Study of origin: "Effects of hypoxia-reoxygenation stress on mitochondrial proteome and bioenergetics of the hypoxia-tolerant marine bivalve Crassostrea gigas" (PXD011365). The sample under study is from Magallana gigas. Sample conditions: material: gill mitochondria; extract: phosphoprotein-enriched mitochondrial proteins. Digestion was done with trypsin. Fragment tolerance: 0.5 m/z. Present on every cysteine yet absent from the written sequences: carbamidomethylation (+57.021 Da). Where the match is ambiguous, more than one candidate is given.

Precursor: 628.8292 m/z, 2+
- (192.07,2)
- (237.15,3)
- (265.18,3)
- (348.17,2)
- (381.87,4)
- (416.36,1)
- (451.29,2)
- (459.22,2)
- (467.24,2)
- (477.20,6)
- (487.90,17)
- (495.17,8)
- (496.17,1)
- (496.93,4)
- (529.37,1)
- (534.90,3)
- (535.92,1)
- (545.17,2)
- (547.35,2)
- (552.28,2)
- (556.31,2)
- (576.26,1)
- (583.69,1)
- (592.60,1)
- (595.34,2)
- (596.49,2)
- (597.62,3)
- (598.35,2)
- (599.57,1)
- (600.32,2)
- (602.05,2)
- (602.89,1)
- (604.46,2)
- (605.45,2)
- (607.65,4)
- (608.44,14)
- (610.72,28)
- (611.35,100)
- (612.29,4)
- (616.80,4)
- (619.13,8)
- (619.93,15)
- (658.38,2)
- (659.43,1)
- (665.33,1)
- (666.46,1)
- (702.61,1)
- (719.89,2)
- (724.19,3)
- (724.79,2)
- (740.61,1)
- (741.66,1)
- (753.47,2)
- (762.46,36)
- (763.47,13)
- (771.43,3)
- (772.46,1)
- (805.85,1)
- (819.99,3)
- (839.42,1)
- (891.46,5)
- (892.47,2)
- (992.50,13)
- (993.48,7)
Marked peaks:
- a2, 237.15
- b2, 265.18
- b3-H2O, 348.17
- y6++, 381.87
- y3, 451.29
- b4-H2O, 477.20
- y8-H2O++, 487.90
- b4, 495.17
- b4 isotope, 496.17
- y8++, 496.93
- y4, 552.28
- precursor-H2O++, 619.93
- y6, 762.46
- y6 isotope, 763.47
- y7, 891.46
- y7 isotope, 892.47
- y8, 992.50
- y8 isotope, 993.48
Match: YTTEPLTYIR, 99%
Modified residues: none
Chemical formula: C58H89N13O18
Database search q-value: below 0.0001
Precursor neutral mass: 1255.644 Da
Residues the ladder does not order: Y1-T2, P5-L6, Y8-R10